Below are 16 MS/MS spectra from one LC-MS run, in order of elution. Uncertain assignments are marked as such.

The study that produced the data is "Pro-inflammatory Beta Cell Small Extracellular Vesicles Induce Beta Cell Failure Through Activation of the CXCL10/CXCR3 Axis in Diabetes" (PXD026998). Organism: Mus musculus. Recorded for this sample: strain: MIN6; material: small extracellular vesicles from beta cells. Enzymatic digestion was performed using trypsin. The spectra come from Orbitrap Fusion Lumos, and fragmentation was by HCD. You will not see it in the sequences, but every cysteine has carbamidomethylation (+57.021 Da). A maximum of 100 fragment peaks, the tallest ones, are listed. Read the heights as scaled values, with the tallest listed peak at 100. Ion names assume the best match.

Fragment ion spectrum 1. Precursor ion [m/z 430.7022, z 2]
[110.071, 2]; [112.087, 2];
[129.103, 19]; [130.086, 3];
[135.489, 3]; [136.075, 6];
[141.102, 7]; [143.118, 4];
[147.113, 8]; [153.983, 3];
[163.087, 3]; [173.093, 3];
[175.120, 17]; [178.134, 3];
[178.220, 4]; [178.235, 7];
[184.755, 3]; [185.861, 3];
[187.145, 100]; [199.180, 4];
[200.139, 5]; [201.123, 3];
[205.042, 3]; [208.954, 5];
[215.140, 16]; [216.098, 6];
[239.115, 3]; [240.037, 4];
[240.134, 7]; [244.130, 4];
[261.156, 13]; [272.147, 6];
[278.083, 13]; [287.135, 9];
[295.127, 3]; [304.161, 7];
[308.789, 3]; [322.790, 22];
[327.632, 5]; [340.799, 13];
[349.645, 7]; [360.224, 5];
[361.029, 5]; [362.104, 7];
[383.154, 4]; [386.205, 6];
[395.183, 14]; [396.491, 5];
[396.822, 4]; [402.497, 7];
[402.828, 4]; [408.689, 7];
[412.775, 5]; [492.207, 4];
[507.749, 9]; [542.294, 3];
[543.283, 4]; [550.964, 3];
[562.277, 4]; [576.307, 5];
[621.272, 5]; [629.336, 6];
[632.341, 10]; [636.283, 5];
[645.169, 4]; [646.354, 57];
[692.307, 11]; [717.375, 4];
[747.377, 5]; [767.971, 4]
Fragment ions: -
Best hit: no reliable match

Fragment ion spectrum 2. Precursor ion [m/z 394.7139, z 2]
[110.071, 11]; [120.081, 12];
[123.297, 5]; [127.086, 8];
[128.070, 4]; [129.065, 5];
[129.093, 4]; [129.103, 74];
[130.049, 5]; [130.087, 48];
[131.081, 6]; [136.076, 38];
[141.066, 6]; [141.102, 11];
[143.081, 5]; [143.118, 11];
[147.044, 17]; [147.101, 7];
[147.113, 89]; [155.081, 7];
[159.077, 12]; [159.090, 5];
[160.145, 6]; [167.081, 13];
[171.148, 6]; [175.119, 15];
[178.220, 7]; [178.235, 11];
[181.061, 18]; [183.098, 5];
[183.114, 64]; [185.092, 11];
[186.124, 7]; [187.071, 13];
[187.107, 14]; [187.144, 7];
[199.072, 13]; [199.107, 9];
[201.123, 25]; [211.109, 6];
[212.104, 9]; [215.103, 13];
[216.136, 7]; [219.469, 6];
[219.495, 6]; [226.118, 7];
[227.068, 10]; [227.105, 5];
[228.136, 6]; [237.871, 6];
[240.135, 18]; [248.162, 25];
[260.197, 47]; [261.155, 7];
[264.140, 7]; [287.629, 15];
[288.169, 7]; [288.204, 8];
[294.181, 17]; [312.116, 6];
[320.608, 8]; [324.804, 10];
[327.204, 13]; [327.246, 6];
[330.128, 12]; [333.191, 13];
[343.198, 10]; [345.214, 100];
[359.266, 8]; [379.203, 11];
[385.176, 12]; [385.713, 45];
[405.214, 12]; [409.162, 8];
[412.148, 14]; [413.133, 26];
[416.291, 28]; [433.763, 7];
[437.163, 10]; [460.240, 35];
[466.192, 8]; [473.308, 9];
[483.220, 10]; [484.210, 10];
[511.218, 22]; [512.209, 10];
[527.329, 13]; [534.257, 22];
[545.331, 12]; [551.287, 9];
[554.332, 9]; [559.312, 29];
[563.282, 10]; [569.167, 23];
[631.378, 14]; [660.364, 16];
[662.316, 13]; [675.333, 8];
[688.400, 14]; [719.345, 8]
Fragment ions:
129.103  y1-18
130.087  y1-17
147.113  y1
227.068  b2-17
260.197  y2
359.266  y3
412.148  b4-18
413.133  b4-17
416.291  y4
511.218  b5-18
545.331  y5
660.364  y6
Best hit: QDEGVLK
Reliability: very strong, 98%

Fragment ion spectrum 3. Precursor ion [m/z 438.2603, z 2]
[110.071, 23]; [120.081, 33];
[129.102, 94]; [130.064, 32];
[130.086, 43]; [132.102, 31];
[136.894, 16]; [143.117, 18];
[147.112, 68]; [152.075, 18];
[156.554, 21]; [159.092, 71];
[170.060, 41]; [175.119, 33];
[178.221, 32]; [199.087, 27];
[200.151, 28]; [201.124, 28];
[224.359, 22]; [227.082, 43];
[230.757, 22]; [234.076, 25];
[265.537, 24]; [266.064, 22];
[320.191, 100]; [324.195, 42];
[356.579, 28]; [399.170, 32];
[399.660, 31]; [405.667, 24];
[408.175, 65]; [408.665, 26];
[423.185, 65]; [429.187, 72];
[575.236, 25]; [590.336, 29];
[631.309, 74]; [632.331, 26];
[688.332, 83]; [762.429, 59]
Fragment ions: -
Best hit: unassigned

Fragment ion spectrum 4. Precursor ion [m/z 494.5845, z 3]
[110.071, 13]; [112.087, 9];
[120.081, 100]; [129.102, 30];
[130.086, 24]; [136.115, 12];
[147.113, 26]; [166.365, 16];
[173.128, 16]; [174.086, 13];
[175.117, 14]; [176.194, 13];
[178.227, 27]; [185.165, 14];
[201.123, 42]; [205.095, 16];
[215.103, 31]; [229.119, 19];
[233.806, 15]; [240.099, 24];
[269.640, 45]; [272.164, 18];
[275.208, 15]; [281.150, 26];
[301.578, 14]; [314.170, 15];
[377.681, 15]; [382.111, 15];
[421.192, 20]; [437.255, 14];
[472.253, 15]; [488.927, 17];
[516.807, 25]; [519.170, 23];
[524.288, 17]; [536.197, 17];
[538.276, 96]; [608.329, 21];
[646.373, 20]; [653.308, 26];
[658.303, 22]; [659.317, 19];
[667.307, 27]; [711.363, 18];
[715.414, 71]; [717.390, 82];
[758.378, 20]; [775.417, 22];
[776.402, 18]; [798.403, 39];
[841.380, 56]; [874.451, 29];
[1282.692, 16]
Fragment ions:
110.071  Imm-H
112.087  Imm-R-17
175.117  y1
240.099  b2-17
269.640  y4^2+
377.681  y6^2+
421.192  y7^2+
524.288  b5-18
538.276  y4
653.308  y5
711.363  b7-17
841.380  y7
Best hit: QQALTVSTDPEHR
Reliability: strong, 85%
Other candidates: something unlisted, very weak, 15%

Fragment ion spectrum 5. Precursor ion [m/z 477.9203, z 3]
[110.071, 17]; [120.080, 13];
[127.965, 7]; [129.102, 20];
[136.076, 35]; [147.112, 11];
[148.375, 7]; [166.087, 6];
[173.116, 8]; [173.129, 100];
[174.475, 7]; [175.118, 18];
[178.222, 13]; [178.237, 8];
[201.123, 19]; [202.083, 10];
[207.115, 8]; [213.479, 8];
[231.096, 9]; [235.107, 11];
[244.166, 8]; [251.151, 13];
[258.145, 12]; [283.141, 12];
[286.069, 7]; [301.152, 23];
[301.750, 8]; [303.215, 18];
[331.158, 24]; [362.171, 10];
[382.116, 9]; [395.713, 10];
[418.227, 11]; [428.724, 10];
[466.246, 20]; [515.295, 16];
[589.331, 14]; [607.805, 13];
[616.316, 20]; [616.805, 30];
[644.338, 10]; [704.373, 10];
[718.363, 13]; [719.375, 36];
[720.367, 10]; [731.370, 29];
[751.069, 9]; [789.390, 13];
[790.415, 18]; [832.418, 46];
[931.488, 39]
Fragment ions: -
Best hit: unknown

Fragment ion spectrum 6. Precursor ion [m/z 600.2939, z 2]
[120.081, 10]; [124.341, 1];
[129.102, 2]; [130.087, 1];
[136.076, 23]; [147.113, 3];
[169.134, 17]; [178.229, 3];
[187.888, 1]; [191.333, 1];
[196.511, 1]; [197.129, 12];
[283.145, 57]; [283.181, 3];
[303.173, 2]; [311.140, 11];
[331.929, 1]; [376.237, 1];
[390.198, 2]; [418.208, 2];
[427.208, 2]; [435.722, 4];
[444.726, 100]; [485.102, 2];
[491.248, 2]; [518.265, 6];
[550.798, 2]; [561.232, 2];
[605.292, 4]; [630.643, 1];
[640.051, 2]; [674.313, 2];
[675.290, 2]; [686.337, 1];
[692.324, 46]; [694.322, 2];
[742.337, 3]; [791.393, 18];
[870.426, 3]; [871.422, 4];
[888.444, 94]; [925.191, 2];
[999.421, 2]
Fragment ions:
129.102  y1-18
130.087  y1-17
147.113  y1
390.198  y3
518.265  y4
605.292  y5
Best hit: HRATESQENK
Reliability: moderate, 75%
Other candidates: something unlisted, very weak, 25%

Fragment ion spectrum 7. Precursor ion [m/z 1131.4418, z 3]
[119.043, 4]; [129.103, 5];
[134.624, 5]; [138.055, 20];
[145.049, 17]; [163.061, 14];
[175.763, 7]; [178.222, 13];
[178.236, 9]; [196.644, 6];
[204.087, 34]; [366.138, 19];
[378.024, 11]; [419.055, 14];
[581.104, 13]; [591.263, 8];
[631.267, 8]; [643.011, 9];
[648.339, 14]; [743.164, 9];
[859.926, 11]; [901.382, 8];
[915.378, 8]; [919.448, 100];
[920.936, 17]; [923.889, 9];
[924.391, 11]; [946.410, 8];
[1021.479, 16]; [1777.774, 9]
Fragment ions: -
Best hit: not identified

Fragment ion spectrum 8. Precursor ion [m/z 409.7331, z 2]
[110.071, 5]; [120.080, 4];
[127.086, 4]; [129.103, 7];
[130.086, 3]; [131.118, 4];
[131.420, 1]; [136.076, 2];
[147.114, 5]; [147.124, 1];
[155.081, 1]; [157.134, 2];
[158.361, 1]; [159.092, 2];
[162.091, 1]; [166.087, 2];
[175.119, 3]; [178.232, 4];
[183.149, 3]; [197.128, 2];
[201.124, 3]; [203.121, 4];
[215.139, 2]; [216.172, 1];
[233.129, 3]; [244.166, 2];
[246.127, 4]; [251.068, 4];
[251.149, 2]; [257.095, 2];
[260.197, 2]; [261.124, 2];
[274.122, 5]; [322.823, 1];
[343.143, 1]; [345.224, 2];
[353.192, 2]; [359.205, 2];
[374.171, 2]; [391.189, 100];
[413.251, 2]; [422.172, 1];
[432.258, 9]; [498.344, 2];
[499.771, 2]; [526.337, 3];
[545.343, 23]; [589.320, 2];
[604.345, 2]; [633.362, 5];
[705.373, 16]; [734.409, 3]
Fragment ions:
175.119  y1
246.127  a2
274.122  b2
345.224  y3
353.192  y6^2+
432.258  y4
545.343  y5
705.373  y6
Best hit: ICLSLGR
Reliability: strong, 85%
Other candidates: something unlisted, very weak, 15%

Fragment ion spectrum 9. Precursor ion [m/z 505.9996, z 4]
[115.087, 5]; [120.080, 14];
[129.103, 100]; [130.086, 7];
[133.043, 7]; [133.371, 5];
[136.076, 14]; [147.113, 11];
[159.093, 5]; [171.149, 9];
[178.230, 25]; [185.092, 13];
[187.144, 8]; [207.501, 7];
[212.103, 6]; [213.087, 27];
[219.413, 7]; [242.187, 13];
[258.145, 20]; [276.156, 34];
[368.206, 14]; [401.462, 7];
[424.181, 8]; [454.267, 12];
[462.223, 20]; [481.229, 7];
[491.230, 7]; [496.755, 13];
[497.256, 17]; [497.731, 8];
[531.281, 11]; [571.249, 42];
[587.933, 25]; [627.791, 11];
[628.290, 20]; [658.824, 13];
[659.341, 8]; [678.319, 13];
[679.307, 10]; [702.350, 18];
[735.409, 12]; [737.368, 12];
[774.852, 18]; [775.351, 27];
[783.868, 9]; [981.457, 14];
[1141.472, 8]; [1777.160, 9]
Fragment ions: -
Best hit: unassigned

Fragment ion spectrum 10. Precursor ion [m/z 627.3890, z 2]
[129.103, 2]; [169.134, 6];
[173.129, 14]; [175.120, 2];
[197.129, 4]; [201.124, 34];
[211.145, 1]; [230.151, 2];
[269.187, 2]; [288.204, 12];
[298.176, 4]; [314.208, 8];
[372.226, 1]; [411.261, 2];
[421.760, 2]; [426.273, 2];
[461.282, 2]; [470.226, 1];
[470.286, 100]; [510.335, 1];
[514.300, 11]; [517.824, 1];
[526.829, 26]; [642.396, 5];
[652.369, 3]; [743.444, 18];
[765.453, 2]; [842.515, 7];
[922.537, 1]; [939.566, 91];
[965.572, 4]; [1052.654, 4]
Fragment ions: -
Best hit: no peptide assigned
Some peaks fit a peptide that may have been co-isolated: SLLPVTKPEIR, 2+, precursor 626.89. Ions: y1 175.120, b2 201.124, y2 288.204, b3 314.208, b4 411.261, y4 514.300, y5 642.396, y6 743.444, y7 842.515, y8 939.566, b9 965.572

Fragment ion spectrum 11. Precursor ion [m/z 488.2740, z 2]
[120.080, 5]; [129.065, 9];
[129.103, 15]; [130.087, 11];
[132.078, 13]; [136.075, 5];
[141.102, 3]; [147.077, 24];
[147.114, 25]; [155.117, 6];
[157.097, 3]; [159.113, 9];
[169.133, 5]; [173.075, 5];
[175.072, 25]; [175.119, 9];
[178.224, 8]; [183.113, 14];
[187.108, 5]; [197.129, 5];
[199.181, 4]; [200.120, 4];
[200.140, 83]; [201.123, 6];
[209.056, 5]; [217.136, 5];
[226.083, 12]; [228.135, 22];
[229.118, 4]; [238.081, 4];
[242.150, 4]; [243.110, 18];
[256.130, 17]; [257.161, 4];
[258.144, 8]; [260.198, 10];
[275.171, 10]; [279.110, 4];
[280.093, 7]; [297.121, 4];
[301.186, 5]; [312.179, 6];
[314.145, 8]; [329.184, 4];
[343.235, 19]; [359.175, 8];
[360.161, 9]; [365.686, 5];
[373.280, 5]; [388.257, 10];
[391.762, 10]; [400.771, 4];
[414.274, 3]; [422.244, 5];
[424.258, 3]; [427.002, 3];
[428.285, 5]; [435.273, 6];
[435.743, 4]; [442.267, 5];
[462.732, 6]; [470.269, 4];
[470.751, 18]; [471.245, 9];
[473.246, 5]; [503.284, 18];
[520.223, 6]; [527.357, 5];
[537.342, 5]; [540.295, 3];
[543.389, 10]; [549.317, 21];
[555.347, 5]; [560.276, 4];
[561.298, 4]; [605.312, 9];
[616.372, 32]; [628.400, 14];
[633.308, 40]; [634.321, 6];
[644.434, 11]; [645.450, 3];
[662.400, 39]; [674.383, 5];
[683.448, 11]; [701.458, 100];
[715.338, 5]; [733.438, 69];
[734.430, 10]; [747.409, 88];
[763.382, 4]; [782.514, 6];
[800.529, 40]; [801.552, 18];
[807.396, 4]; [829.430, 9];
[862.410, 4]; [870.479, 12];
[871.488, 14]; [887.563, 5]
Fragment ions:
129.103  y1-18
130.087  y1-17
147.114  y1
200.140  a2
228.135  b2
257.161  y2-18
258.144  y2-17
275.171  y2
359.175  b3
360.161  int MID
388.257  y3
422.244  y7-17^2+
473.246  int LMID
503.284  y4
616.372  y5
747.409  y6
Best hit: NLMIDIQK isolated at M+1
Reliability: strong, 90%
Probable co-eluting peptide: SSVGTGLLLK, 2+, precursor 487.80. Ions: b2 175.072, y2 260.198, y3 373.280, y5 543.389, y6 644.434, y7 701.458, y8 800.529, y9 887.563

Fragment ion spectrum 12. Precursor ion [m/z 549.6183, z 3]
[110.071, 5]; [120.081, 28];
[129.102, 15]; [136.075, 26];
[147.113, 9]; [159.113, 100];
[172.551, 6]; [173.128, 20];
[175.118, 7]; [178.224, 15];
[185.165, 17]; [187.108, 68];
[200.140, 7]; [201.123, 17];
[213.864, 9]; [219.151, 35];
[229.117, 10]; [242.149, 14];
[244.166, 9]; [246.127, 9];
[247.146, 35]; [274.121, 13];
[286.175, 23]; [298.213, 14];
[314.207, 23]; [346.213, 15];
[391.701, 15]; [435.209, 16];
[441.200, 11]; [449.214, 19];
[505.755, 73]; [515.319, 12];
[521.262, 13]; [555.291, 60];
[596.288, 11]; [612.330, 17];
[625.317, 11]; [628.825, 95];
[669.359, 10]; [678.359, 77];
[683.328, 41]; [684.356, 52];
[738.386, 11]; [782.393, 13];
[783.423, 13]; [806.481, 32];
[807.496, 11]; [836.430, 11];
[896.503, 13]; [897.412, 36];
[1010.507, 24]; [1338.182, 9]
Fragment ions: -
Best hit: no confident match

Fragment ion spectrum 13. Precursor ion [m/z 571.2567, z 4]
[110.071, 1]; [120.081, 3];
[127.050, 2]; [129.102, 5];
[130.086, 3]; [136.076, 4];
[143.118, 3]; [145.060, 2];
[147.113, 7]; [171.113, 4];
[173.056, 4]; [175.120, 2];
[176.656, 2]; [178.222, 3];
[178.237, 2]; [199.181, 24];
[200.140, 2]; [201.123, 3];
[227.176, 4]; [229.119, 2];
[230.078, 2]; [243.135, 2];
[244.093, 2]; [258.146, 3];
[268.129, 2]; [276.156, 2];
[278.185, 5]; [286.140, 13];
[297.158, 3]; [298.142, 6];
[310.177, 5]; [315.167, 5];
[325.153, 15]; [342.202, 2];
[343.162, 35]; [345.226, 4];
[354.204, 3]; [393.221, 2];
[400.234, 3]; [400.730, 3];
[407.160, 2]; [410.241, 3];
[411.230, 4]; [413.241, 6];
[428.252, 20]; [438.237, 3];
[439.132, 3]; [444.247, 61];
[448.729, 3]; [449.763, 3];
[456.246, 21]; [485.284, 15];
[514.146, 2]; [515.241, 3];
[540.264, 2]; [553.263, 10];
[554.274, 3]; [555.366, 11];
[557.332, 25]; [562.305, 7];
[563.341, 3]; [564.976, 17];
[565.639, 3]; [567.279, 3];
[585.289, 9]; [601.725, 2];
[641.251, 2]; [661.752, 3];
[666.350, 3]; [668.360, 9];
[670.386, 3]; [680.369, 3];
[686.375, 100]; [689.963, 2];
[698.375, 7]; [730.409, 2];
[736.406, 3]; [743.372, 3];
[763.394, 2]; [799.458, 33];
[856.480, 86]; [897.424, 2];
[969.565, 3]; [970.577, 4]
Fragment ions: -
Best hit: no confident match

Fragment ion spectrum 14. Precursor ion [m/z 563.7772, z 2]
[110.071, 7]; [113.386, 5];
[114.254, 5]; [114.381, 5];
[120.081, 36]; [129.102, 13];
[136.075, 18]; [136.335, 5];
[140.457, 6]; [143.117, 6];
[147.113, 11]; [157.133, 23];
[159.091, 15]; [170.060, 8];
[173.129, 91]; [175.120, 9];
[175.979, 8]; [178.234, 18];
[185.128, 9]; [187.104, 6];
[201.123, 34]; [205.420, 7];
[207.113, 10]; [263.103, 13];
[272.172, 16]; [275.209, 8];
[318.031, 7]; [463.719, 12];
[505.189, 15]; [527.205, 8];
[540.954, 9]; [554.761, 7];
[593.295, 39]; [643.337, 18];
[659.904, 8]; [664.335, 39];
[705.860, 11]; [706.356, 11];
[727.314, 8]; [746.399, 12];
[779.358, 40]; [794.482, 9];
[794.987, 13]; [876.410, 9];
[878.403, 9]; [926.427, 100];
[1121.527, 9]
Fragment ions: -
Best hit: unknown

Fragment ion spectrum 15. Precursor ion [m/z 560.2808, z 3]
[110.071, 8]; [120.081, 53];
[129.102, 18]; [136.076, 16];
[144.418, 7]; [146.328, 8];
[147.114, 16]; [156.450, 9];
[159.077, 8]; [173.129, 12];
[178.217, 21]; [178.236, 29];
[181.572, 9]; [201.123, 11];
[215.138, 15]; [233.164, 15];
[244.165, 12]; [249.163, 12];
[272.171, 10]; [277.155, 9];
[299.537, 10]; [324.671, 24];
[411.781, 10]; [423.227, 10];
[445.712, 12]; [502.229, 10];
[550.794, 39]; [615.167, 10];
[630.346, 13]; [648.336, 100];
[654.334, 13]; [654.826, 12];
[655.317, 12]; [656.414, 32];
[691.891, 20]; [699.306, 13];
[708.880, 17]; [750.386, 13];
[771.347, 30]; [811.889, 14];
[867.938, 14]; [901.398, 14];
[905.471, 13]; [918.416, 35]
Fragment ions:
110.071  Imm-H
120.081  Imm-F
129.102  y1-18
136.076  Imm-Y
147.114  y1
324.671  y5^2+
423.227  y3
502.229  int PQFE
648.336  y5
771.347  b6
901.398  b7-17
918.416  b7
Best hit: QVHYNEFIPQFEK
Reliability: moderate, 75%
Other candidates: something unlisted, very weak, 25%

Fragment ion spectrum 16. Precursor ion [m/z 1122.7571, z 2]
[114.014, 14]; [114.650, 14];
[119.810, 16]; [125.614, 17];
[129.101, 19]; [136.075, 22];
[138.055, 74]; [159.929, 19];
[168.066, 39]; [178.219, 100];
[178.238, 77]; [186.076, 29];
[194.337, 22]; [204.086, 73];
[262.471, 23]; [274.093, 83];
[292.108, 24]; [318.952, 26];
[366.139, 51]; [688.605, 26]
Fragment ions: -
Best hit: no confident match